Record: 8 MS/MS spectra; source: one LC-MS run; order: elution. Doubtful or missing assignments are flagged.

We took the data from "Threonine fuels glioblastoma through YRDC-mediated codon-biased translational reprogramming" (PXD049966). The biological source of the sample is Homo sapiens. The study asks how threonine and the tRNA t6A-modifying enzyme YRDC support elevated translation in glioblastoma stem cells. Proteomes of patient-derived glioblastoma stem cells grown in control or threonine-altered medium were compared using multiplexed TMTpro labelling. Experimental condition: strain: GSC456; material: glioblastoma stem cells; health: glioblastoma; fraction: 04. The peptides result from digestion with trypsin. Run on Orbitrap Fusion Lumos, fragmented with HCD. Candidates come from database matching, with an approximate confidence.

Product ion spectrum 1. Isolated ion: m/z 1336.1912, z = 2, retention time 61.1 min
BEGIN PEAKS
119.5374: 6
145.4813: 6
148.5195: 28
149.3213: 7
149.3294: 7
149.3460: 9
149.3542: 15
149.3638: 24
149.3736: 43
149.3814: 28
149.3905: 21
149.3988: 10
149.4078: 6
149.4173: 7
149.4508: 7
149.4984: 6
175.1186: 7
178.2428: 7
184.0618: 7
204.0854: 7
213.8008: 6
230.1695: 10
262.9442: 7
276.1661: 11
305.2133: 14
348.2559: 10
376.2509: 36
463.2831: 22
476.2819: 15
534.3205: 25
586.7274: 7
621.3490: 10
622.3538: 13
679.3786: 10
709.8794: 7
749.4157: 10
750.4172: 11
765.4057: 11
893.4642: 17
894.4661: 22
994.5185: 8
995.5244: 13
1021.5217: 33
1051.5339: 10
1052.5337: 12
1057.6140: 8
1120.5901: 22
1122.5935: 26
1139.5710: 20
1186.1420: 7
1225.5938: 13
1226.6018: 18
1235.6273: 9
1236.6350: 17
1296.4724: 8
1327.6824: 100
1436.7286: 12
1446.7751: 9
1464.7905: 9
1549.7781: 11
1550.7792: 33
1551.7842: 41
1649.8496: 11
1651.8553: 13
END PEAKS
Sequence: (tmtpro)-ASASGSGAQVGGPISSGSSASSVTVTR at M+2
Confidence in the match: 0.99
Also possible: -
Monoisotopic mass: 2668.3589 Da; Intensity explained: 45%; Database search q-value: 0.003; Protein's organism: Homo sapiens
Ions assigned:
BEGIN PEAKS
119.5374: 6 ?
145.4813: 6 ?
148.5195: 28 ?
149.3213: 7 ?
149.3294: 7 ?
149.3460: 9 ?
149.3542: 15 ?
149.3638: 24 ?
149.3736: 43 ?
149.3814: 28 ?
149.3905: 21 ?
149.3988: 10 ?
149.4078: 6 ?
149.4173: 7 ?
149.4508: 7 ?
149.4984: 6 ?
175.1186: 7 y1
178.2428: 7 ?
184.0618: 7 ?
204.0854: 7 ?
213.8008: 6 ?
230.1695: 10 ?
262.9442: 7 ?
276.1661: 11 y2
305.2133: 14 intact tag
348.2559: 10 a1
376.2509: 36 b1
463.2831: 22 b2
476.2819: 15 y4
534.3205: 25 b3
586.7274: 7 ?
621.3490: 10 b4
622.3538: 13 b4 13C
679.3786: 10 ?
709.8794: 7 ?
749.4157: 10 y7
750.4172: 11 y7 13C
765.4057: 11 b6
893.4642: 17 b8
894.4661: 22 b8 13C
994.5185: 8 y10
995.5244: 13 y10 13C
1021.5217: 33 b9
1051.5339: 10 y11
1052.5337: 12 y11 13C
1057.6140: 8 ?
1120.5901: 22 b10
1122.5935: 26 ?
1139.5710: 20 ?
1186.1420: 7 ?
1225.5938: 13 y13
1226.6018: 18 y13 13C
1235.6273: 9 ?
1236.6350: 17 ?
1296.4724: 8 ?
1327.6824: 100 ?
1436.7286: 12 ?
1446.7751: 9 ?
1464.7905: 9 ?
1549.7781: 11 y17
1550.7792: 33 y17 13C
1551.7842: 41 y17 13C2
1649.8496: 11 ?
1651.8553: 13 ?
END PEAKS

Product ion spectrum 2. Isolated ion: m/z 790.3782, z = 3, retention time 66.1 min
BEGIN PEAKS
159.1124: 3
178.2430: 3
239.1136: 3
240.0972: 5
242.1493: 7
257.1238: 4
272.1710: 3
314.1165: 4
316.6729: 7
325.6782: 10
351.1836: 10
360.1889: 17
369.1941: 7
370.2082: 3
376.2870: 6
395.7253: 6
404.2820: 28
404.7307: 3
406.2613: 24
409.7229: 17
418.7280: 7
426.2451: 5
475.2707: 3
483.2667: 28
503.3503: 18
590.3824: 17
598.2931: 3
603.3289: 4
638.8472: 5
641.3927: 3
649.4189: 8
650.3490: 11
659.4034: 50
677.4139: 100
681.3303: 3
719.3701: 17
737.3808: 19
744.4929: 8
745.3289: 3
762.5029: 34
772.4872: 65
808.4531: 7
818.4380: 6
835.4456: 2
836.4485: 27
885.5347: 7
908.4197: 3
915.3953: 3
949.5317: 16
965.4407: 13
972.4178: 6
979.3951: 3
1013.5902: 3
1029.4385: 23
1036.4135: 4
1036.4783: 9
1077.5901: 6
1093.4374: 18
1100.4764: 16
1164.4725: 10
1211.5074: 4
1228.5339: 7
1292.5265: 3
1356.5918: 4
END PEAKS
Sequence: (tmtpro)-TPM(ox)SVLQQAGGSMM(diox)DGPGPR
Confidence in the match: 0.50
Also possible: (tmtpro)-TPM(ox)SVLQQAGGSM(diox)MDGPGPR, 0.35
Localization is not certain.
Protein's organism: Homo sapiens
Ions assigned (best match):
BEGIN PEAKS
159.1124: 3 ?
178.2430: 3 ?
239.1136: 3 ?
240.0972: 5 ?
242.1493: 7 ?
257.1238: 4 internal QAG
272.1710: 3 y2
314.1165: 4 ?
316.6729: 7 ?
325.6782: 10 ?
351.1836: 10 ?
360.1889: 17 ?
369.1941: 7 ?
370.2082: 3 internal LQQ
376.2870: 6 ?
395.7253: 6 ?
404.2820: 28 ?
404.7307: 3 ?
406.2613: 24 b1
409.7229: 17 ?
418.7280: 7 ?
426.2451: 5 y4
475.2707: 3 ?
483.2667: 28 y5
503.3503: 18 ?
590.3824: 17 ?
598.2931: 3 y6
603.3289: 4 ?
638.8472: 5 ?
641.3927: 3 ?
649.4189: 8 ?
650.3490: 11 b3
659.4034: 50 ?
677.4139: 100 ?
681.3303: 3 ?
719.3701: 17 b4-H2O
737.3808: 19 b4
744.4929: 8 ?
745.3289: 3 ?
762.5029: 34 ?
772.4872: 65 ?
808.4531: 7 a5
818.4380: 6 b5-H2O
835.4456: 2 ?
836.4485: 27 b5
885.5347: 7 b6-CH4SO
908.4197: 3 ?
915.3953: 3 ?
949.5317: 16 b6
965.4407: 13 ?
972.4178: 6 ?
979.3951: 3 y9
1013.5902: 3 b7-CH4SO
1029.4385: 23 ?
1036.4135: 4 y10
1036.4783: 9 ?
1077.5901: 6 b7
1093.4374: 18 y11
1100.4764: 16 ?
1164.4725: 10 y12
1211.5074: 4 ?
1228.5339: 7 ?
1292.5265: 3 y13
1356.5918: 4 ?
END PEAKS

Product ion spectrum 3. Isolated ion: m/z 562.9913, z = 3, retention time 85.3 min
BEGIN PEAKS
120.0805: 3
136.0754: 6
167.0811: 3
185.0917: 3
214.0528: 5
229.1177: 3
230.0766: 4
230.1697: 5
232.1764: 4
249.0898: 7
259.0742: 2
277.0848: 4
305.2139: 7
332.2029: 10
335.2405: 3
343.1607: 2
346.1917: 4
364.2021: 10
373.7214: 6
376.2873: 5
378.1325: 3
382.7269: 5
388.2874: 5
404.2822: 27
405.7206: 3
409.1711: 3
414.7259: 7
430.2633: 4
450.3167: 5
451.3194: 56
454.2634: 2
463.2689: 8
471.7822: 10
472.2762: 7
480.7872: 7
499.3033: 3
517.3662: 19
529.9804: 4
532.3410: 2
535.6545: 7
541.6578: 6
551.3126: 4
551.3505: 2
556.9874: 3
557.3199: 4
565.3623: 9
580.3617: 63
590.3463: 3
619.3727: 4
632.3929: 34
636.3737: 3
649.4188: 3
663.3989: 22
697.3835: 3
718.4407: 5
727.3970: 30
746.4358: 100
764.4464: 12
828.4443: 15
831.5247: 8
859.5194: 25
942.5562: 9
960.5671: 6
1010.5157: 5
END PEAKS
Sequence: (tmtpro)-VLDNLTM(ox)EK(tmtpro)
Confidence in the match: 0.99
Also possible: -
Monoisotopic mass: 1685.9519 Da; Intensity explained: 78%; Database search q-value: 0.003; Protein's organism: Homo sapiens
Ions assigned:
BEGIN PEAKS
120.0805: 3 ?
136.0754: 6 ?
167.0811: 3 ?
185.0917: 3 ?
214.0528: 5 ?
229.1177: 3 internal LD
230.0766: 4 internal DN
230.1697: 5 ?
232.1764: 4 ?
249.0898: 7 internal TM(ox)
259.0742: 2 internal M(ox)E-H2O
277.0848: 4 internal M(ox)E
305.2139: 7 intact tag
332.2029: 10 y3-CH4SO 2+
335.2405: 3 ?
343.1607: 2 internal LDN
346.1917: 4 ?
364.2021: 10 y3 2+
373.7214: 6 ?
376.2873: 5 a1
378.1325: 3 internal TM(ox)E
382.7269: 5 y4-CH4SO 2+
388.2874: 5 ?
404.2822: 27 b1
405.7206: 3 y4-H2O 2+
409.1711: 3 ?
414.7259: 7 y4 2+
430.2633: 4 ?
450.3167: 5 ?
451.3194: 56 y1
454.2634: 2 ?
463.2689: 8 ?
471.7822: 10 ?
472.2762: 7 ?
480.7872: 7 ?
499.3033: 3 ?
517.3662: 19 b2
529.9804: 4 ?
532.3410: 2 ?
535.6545: 7 ?
541.6578: 6 parent-CH4SO 3+
551.3126: 4 ?
551.3505: 2 ?
556.9874: 3 parent-H2O 3+
557.3199: 4 parent-NH3 3+
565.3623: 9 ?
580.3617: 63 y2
590.3463: 3 ?
619.3727: 4 ?
632.3929: 34 b3
636.3737: 3 ?
649.4188: 3 ?
663.3989: 22 y3-CH4SO
697.3835: 3 ?
718.4407: 5 a4
727.3970: 30 y3
746.4358: 100 b4
764.4464: 12 y4-CH4SO
828.4443: 15 y4
831.5247: 8 a5
859.5194: 25 b5
942.5562: 9 b6-H2O
960.5671: 6 b6
1010.5157: 5 ?
END PEAKS

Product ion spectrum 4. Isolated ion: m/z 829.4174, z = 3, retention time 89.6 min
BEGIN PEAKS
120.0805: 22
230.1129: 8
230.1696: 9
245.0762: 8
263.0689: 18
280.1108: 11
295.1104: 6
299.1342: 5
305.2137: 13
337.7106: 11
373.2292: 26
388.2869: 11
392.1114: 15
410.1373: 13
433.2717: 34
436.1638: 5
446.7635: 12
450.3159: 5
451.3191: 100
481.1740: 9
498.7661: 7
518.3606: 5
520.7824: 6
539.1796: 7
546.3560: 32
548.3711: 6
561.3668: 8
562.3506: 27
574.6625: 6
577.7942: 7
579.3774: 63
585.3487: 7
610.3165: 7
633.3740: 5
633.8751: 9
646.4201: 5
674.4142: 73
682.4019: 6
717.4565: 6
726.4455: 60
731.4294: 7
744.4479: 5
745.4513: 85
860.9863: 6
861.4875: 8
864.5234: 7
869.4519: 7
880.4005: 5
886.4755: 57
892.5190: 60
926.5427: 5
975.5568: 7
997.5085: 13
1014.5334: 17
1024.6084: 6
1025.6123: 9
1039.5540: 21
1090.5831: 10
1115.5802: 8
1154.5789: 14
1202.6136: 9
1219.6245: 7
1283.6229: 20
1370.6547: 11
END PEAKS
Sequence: (tmtpro)-QLQAFM(ox)DESTQC(cam)FQK(tmtpro) at M+1
Confidence in the match: 0.99
Also possible: -
Monoisotopic mass: 2484.2274 Da; Intensity explained: 81%; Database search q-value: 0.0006; Protein's organism: Homo sapiens
Ions assigned:
BEGIN PEAKS
120.0805: 22 F immonium
230.1129: 8 internal TQ
230.1696: 9 ?
245.0762: 8 internal DE
263.0689: 18 internal M(ox)D
280.1108: 11 ?
295.1104: 6 internal FM(ox)
299.1342: 5 ?
305.2137: 13 intact tag
337.7106: 11 ?
373.2292: 26 ?
388.2869: 11 ?
392.1114: 15 internal M(ox)DE
410.1373: 13 internal FM(ox)D
433.2717: 34 b1
436.1638: 5 internal QC(cam)F
446.7635: 12 ?
450.3159: 5 ?
451.3191: 100 y1
481.1740: 9 internal AFM(ox)D
498.7661: 7 ?
518.3606: 5 a2
520.7824: 6 ?
539.1796: 7 internal FM(ox)DE
546.3560: 32 b2
548.3711: 6 ?
561.3668: 8 y2-H2O
562.3506: 27 y2-NH3
574.6625: 6 ?
577.7942: 7 ?
579.3774: 63 y2
585.3487: 7 ?
610.3165: 7 ?
633.3740: 5 ?
633.8751: 9 ?
646.4201: 5 a3
674.4142: 73 b3
682.4019: 6 ?
717.4565: 6 a4
726.4455: 60 y3
731.4294: 7 ?
744.4479: 5 ?
745.4513: 85 b4
860.9863: 6 ?
861.4875: 8 ?
864.5234: 7 a5
869.4519: 7 y4-NH3
880.4005: 5 ?
886.4755: 57 y4
892.5190: 60 b5
926.5427: 5 ?
975.5568: 7 b6-CH4SO
997.5085: 13 y5-NH3
1014.5334: 17 y5
1024.6084: 6 ?
1025.6123: 9 ?
1039.5540: 21 b6
1090.5831: 10 b7-CH4SO
1115.5802: 8 y6
1154.5789: 14 b7
1202.6136: 9 y7
1219.6245: 7 b8-CH4SO
1283.6229: 20 b8
1370.6547: 11 b9
END PEAKS

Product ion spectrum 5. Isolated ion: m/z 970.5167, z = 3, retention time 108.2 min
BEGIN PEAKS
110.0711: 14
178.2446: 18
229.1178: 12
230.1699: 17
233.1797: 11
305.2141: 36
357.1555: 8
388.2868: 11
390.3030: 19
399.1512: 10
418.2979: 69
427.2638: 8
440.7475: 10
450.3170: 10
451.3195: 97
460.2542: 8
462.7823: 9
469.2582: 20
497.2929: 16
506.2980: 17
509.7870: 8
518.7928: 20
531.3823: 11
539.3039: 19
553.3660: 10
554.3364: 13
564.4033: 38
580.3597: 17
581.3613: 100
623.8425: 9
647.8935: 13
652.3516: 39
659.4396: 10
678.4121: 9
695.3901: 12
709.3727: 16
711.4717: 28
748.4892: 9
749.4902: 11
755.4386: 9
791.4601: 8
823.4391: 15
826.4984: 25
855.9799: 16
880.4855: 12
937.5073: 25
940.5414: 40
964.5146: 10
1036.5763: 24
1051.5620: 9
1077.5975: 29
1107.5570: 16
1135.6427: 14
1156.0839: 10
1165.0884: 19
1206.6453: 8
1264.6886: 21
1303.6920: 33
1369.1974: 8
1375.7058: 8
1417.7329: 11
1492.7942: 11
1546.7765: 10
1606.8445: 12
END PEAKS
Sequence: (tmtpro)-LYPW(ox)GVVEVENPEHNDFLK(tmtpro)
Confidence in the match: 0.90
Also possible: -
Monoisotopic mass: 2908.5256 Da; Intensity explained: 69%; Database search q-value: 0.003; Protein's organism: Homo sapiens
Ions assigned:
BEGIN PEAKS
110.0711: 14 H immonium
178.2446: 18 ?
229.1178: 12 internal VE
230.1699: 17 ?
233.1797: 11 ?
305.2141: 36 intact tag
357.1555: 8 internal PW(ox)G
388.2868: 11 ?
390.3030: 19 a1
399.1512: 10 ?
418.2979: 69 b1
427.2638: 8 ?
440.7475: 10 ?
450.3170: 10 ?
451.3195: 97 y1
460.2542: 8 ?
462.7823: 9 ?
469.2582: 20 ?
497.2929: 16 ?
506.2980: 17 ?
509.7870: 8 ?
518.7928: 20 ?
531.3823: 11 ?
539.3039: 19 y6 2+
553.3660: 10 a2
554.3364: 13 ?
564.4033: 38 y2
580.3597: 17 ?
581.3613: 100 b2
623.8425: 9 ?
647.8935: 13 ?
652.3516: 39 y8 2+
659.4396: 10 ?
678.4121: 9 b3
695.3901: 12 ?
709.3727: 16 y9 2+
711.4717: 28 y3
748.4892: 9 ?
749.4902: 11 ?
755.4386: 9 ?
791.4601: 8 ?
823.4391: 15 ?
826.4984: 25 y4
855.9799: 16 ?
880.4855: 12 b4
937.5073: 25 b5
940.5414: 40 y5
964.5146: 10 parent-H2O 3+
1036.5763: 24 b6
1051.5620: 9 ?
1077.5975: 29 y6
1107.5570: 16 y16-H2O 2+
1135.6427: 14 b7
1156.0839: 10 y17-H2O 2+
1165.0884: 19 y17 2+
1206.6453: 8 y7
1264.6886: 21 b8
1303.6920: 33 y8
1369.1974: 8 ?
1375.7058: 8 ?
1417.7329: 11 y9
1492.7942: 11 b10
1546.7765: 10 y10
1606.8445: 12 b11
END PEAKS

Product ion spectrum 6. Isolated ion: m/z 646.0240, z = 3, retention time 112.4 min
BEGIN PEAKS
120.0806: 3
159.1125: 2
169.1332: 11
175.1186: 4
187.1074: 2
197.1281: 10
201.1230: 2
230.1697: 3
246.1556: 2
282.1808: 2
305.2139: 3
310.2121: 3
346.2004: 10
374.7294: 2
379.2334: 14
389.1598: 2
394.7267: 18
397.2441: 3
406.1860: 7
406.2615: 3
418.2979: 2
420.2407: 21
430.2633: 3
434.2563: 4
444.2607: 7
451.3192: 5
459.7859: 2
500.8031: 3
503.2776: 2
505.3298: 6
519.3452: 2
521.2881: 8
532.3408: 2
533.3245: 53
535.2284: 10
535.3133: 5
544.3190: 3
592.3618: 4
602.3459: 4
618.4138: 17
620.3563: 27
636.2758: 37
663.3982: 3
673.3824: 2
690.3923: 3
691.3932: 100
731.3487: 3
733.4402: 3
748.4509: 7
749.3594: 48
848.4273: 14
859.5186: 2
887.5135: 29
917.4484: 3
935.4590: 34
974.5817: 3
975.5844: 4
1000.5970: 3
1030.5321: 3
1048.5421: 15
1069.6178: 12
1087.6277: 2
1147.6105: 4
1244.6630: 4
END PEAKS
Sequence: (tmtpro)-ESVAPVLSVLTEC(cam)AR at M+1
Confidence in the match: 0.99
Also possible: -
Monoisotopic mass: 1934.0468 Da; Intensity explained: 68%; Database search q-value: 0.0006; Protein's organism: Homo sapiens
Ions assigned:
BEGIN PEAKS
120.0806: 3 ?
159.1125: 2 internal SV-CO
169.1332: 11 internal PV-CO
175.1186: 4 y1
187.1074: 2 internal SV
197.1281: 10 internal PV
201.1230: 2 internal LS
230.1697: 3 ?
246.1556: 2 y2
282.1808: 2 ?
305.2139: 3 intact tag
310.2121: 3 internal PVL
346.2004: 10 ?
374.7294: 2 ?
379.2334: 14 ?
389.1598: 2 y3-NH3
394.7267: 18 ?
397.2441: 3 internal PVLS
406.1860: 7 y3
406.2615: 3 a1
418.2979: 2 ?
420.2407: 21 ?
430.2633: 3 ?
434.2563: 4 b1
444.2607: 7 ?
451.3192: 5 ?
459.7859: 2 ?
500.8031: 3 ?
503.2776: 2 b2-H2O
505.3298: 6 ?
519.3452: 2 ?
521.2881: 8 b2
532.3408: 2 ?
533.3245: 53 ?
535.2284: 10 y4
535.3133: 5 ?
544.3190: 3 ?
592.3618: 4 a3
602.3459: 4 b3-H2O
618.4138: 17 ?
620.3563: 27 b3
636.2758: 37 y5
663.3982: 3 a4
673.3824: 2 b4-H2O
690.3923: 3 ?
691.3932: 100 b4
731.3487: 3 y6-H2O
733.4402: 3 ?
748.4509: 7 ?
749.3594: 48 y6
848.4273: 14 y7
859.5186: 2 a6
887.5135: 29 b6
917.4484: 3 y8-H2O
935.4590: 34 y8
974.5817: 3 ?
975.5844: 4 ?
1000.5970: 3 b7
1030.5321: 3 y9-H2O
1048.5421: 15 y9
1069.6178: 12 b8-H2O
1087.6277: 2 b8
1147.6105: 4 y10
1244.6630: 4 y11
END PEAKS

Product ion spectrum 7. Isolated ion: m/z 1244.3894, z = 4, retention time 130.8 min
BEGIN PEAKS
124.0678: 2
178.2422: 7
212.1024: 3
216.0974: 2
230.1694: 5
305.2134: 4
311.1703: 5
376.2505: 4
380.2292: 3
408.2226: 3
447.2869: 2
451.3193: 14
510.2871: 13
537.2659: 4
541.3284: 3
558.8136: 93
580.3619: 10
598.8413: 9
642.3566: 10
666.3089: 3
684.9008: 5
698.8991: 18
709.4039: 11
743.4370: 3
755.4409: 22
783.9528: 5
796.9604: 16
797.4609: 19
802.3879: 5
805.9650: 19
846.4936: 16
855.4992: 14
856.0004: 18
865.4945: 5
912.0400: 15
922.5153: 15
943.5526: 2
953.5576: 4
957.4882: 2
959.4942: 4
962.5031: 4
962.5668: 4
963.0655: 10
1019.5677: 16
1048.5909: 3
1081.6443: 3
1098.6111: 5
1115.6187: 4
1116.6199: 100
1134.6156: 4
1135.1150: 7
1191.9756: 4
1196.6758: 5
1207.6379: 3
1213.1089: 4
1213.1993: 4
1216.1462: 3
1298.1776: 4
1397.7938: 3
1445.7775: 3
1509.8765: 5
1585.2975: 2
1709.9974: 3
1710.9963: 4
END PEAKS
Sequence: (tmtpro)-AASK(tmtpro)DDSIITVLTGN(deam)GDYYSSGNDLTNFTDIPPGGVEEK(tmtpro)
Confidence in the match: 0.80
Also possible: (tmtpro)-AASK(tmtpro)DDSIITVLTGNGDYYSSGNDLTNFTDIPPGGVEEK(tmtpro) at M+1, 0.05
The 1 Da shift has two readings: isotope or deamidation.
Protein's organism: Homo sapiens
Ions assigned (best match):
BEGIN PEAKS
124.0678: 2 ?
178.2422: 7 ?
212.1024: 3 internal PGG
216.0974: 2 internal TN
230.1694: 5 ?
305.2134: 4 intact tag
311.1703: 5 internal PGGV
376.2505: 4 b1
380.2292: 3 ?
408.2226: 3 internal PPGGV
447.2869: 2 b2
451.3193: 14 y1
510.2871: 13 y7 2+
537.2659: 4 internal PPGGVE
541.3284: 3 b5 2+
558.8136: 93 y8 2+
580.3619: 10 y2
598.8413: 9 b6 2+
642.3566: 10 b7 2+
666.3089: 3 ?
684.9008: 5 ?
698.8991: 18 b8 2+
709.4039: 11 y3
743.4370: 3 ?
755.4409: 22 b9 2+
783.9528: 5 ?
796.9604: 16 b10-H2O 2+
797.4609: 19 b10-H2O 2+ 13C
802.3879: 5 ?
805.9650: 19 b10 2+
846.4936: 16 b11-H2O 2+
855.4992: 14 b11 2+
856.0004: 18 b11 2+ 13C
865.4945: 5 y5
912.0400: 15 b12 2+
922.5153: 15 y6
943.5526: 2 ?
953.5576: 4 b13-H2O 2+
957.4882: 2 ?
959.4942: 4 ?
962.5031: 4 ?
962.5668: 4 b13 2+
963.0655: 10 b13 2+ 13C
1019.5677: 16 y7
1048.5909: 3 b15 2+
1081.6443: 3 b5
1098.6111: 5 y8-H2O
1115.6187: 4 ?
1116.6199: 100 y8
1134.6156: 4 b17 2+
1135.1150: 7 b17 2+ 13C
1191.9756: 4 ?
1196.6758: 5 b6
1207.6379: 3 b18-NH3 2+
1213.1089: 4 ?
1213.1993: 4 ?
1216.1462: 3 b18 2+
1298.1776: 4 ?
1397.7938: 3 ?
1445.7775: 3 y11
1509.8765: 5 b9
1585.2975: 2 ?
1709.9974: 3 b11
1710.9963: 4 b11 13C
END PEAKS

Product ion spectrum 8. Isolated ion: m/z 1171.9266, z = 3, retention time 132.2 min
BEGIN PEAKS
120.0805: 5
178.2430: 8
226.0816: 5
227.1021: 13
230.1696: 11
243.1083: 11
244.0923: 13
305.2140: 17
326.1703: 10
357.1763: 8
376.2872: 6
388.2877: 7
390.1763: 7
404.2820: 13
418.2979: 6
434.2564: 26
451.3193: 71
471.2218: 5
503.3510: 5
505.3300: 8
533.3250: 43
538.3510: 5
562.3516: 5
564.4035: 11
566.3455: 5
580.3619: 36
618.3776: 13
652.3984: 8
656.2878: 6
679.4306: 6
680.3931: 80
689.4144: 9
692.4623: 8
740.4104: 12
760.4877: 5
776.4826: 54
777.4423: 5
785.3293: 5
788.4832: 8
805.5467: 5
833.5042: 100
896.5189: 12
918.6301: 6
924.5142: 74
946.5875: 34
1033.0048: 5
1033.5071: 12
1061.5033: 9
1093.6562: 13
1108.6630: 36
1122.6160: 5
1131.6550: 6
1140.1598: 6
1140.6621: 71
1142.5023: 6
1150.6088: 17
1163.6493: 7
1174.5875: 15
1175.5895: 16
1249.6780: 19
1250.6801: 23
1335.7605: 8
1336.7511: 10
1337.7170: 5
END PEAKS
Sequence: (tmtpro)-SFC(cam)SQFLPEEQAEIDQLFDALSSDK(tmtpro) at M+1
Confidence in the match: 0.55
Also possible: -
Ions assigned:
BEGIN PEAKS
120.0805: 5 F immonium
178.2430: 8 ?
226.0816: 5 ?
227.1021: 13 ?
230.1696: 11 ?
243.1083: 11 ?
244.0923: 13 ?
305.2140: 17 intact tag
326.1703: 10 ?
357.1763: 8 ?
376.2872: 6 ?
388.2877: 7 ?
390.1763: 7 ?
404.2820: 13 ?
418.2979: 6 ?
434.2564: 26 ?
451.3193: 71 y1
471.2218: 5 ?
503.3510: 5 ?
505.3300: 8 ?
533.3250: 43 ?
538.3510: 5 ?
562.3516: 5 ?
564.4035: 11 ?
566.3455: 5 y2
580.3619: 36 ?
618.3776: 13 ?
652.3984: 8 ?
656.2878: 6 ?
679.4306: 6 ?
680.3931: 80 ?
689.4144: 9 ?
692.4623: 8 ?
740.4104: 12 y4
760.4877: 5 ?
776.4826: 54 ?
777.4423: 5 ?
785.3293: 5 ?
788.4832: 8 ?
805.5467: 5 ?
833.5042: 100 ?
896.5189: 12 ?
918.6301: 6 ?
924.5142: 74 ?
946.5875: 34 ?
1033.0048: 5 ?
1033.5071: 12 a6
1061.5033: 9 b6
1093.6562: 13 ?
1108.6630: 36 ?
1122.6160: 5 ?
1131.6550: 6 ?
1140.1598: 6 ?
1140.6621: 71 ?
1142.5023: 6 ?
1150.6088: 17 ?
1163.6493: 7 ?
1174.5875: 15 b7
1175.5895: 16 b7 13C
1249.6780: 19 ?
1250.6801: 23 ?
1335.7605: 8 ?
1336.7511: 10 ?
1337.7170: 5 ?
END PEAKS